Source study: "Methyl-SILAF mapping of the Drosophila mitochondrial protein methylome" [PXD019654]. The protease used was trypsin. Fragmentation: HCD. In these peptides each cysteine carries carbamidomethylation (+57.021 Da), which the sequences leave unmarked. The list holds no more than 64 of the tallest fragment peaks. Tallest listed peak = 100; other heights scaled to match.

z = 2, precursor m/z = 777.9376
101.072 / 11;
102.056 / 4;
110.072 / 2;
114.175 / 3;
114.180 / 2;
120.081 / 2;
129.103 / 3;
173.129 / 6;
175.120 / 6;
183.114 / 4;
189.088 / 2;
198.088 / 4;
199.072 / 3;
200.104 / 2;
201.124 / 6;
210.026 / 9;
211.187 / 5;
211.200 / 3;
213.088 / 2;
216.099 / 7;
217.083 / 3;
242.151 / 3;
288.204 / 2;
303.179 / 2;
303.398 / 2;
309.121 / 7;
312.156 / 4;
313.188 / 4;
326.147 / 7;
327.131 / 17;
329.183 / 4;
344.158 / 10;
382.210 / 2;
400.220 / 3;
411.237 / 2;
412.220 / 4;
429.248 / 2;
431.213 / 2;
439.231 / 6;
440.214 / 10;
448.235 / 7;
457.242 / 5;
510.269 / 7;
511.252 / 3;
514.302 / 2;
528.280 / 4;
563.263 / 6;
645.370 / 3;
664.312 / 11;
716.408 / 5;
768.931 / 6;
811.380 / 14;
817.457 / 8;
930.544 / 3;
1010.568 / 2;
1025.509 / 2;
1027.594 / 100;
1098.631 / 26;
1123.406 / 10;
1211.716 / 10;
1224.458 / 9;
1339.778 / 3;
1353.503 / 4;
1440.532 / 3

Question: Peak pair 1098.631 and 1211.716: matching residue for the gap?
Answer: gap=113.085; residue=leucine or isoleucine (L/I); residue mass=113.084

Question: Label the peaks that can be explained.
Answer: 101.072 [a1], 175.120 [y1], 198.088 [b2-H2O], 199.072 [b2-NH3], 216.099 [b2], 242.151 [internal QL], 303.179 [y3], 313.188 [internal QLA], 326.147 [b3-H2O], 327.131 [b3-NH3], 329.183 [internal SQL], 344.158 [b3], 400.220 [internal SQLA], 429.248 [a4], 439.231 [b4-H2O], 440.214 [b4-NH3], 457.242 [b4], 510.269 [b5-H2O], 511.252 [b5-NH3], 514.302 [y10++], 528.280 [b5], 645.370 [y6], 716.408 [y7], 768.931 [precursor-H2O++], 817.457 [y8], 930.544 [y9], 1010.568 [y10-NH3], 1027.594 [y10], 1098.631 [y11], 1211.716 [y12], 1339.778 [y13]

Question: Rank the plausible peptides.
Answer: QSQLAPLTATQLGAR
P(correct): 99%

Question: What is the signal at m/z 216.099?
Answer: It is b2 at m/z 216.099: the first 2 residues (QS), charge 1+.

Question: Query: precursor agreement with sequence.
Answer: Theoretical m/z 777.9336; mass error +5.2 ppm.

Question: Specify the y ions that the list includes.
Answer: y1, y3, y6, y7, y8, y9, y10, y11, y12 and y13.